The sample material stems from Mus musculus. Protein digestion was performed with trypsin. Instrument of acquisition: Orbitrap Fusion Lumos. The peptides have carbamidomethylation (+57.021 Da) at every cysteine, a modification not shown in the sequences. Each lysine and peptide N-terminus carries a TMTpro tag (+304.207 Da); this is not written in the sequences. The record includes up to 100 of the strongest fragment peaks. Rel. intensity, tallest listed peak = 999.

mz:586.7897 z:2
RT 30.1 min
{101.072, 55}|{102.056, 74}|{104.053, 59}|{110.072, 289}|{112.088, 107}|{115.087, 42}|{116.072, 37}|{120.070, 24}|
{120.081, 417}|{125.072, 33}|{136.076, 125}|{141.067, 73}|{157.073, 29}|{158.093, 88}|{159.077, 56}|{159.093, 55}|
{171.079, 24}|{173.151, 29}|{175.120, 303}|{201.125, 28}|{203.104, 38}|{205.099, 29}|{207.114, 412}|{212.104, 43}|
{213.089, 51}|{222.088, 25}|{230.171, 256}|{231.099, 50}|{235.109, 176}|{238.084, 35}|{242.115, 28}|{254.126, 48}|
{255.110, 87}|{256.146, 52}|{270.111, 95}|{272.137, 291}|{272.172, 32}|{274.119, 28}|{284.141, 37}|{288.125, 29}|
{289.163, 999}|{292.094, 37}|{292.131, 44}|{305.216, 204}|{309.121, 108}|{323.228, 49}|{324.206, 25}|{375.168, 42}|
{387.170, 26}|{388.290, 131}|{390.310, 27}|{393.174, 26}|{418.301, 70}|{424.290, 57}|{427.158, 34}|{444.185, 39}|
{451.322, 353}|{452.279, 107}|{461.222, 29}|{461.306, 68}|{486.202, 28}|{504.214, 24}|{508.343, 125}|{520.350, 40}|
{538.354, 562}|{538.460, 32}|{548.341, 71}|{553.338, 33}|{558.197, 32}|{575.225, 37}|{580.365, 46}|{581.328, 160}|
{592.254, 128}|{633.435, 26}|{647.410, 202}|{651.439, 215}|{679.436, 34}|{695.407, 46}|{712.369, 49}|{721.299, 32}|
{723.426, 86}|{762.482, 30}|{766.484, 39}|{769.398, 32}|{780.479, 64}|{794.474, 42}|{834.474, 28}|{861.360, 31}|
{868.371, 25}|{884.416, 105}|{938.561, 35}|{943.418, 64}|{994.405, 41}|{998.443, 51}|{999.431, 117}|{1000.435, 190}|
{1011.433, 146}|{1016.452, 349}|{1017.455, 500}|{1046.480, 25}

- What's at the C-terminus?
  Residue: arginine (R).

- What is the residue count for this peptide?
  7 residues in total.

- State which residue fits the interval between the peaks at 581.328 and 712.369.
  Difference 131.041, in line with methionine (M) (residue mass 131.040).

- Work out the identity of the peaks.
  y1 +R	175.120
y2 +N	289.163
y5 +MGD	592.254
y6 +E	721.299
b1 +F	452.279
b2 +E	581.328
b3 +M	712.369
b4 +G	769.398
b5 +D	884.416
y1-NH3	158.093
y2-NH3	272.137
y4-NH3	444.185
y5-NH3	575.225
a1	424.290
a2	553.338
imm(E)	102.056
imm(M)	104.053
imm(R-NH3)	112.088
imm(F)	120.081
tag ion	305.216

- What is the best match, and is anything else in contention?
  FEMGDNR - confident, 98%

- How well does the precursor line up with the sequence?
  Against the calculated m/z of 586.7881, the error is +2.7 ppm.

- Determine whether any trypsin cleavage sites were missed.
  Zero.